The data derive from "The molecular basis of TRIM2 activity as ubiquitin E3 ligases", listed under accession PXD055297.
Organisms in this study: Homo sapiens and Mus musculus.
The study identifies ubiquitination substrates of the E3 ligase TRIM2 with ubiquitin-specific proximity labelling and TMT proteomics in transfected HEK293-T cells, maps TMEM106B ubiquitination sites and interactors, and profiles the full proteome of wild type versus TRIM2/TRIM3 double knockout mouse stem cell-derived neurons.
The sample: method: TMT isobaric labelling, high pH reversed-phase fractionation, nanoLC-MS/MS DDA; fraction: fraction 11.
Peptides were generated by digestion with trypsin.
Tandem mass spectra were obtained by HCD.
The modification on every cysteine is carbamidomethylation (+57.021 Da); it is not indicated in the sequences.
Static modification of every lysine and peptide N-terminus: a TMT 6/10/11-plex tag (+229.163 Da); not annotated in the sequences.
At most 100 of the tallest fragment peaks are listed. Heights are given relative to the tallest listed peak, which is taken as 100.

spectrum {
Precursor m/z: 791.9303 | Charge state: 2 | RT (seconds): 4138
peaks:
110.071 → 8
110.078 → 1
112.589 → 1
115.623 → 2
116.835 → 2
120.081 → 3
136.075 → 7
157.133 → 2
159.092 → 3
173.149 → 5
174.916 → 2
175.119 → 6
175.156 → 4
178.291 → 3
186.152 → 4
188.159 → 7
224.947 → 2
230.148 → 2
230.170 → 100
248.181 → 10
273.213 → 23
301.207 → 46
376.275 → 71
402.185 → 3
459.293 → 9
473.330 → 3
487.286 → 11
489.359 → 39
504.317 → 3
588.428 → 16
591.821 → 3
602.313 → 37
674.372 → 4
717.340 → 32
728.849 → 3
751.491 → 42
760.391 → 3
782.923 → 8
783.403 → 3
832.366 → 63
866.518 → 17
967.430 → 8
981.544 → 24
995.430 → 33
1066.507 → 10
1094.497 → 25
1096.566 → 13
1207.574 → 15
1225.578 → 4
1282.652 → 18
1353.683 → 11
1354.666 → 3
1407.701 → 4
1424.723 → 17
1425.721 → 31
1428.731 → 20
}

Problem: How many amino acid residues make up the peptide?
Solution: It contains 9 residues.

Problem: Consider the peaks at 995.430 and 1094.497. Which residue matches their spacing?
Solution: The gap comes to 99.067. The residue that fits is valine (V), residue mass 99.068.

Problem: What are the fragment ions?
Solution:
376.275: y1 +K
489.359: y2 +L
588.428: y3 +V
751.491: y4 +Y
866.518: y5 +D
981.544: y6 +D
1096.566: y7 +D
1282.652: y8 +W
301.207: b1 +A
487.286: b2 +W
602.313: b3 +D
717.340: b4 +D
832.366: b5 +D
995.430: b6 +Y
1094.497: b7 +V
1207.574: b8 +L
273.213: a1
459.293: a2
967.430: a6
1066.507: a7
782.923: precursor-H2O^2+
136.075: imm(Y)
159.092: imm(W)
230.170: tag ion

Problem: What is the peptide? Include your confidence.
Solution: AWDDDYVLK (99%)

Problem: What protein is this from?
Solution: E3 ubiquitin-protein ligase HECTD1 (Hectd1, Q69ZR2, Mus musculus), residues 1765 to 1773.

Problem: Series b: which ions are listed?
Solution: b1, b2, b3, b4, b5, b6, b7 and b8.

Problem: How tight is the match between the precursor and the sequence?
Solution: Calculated m/z: 791.9295; error: +1.0 ppm.

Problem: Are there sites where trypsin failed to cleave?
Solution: Missed cleavages: none.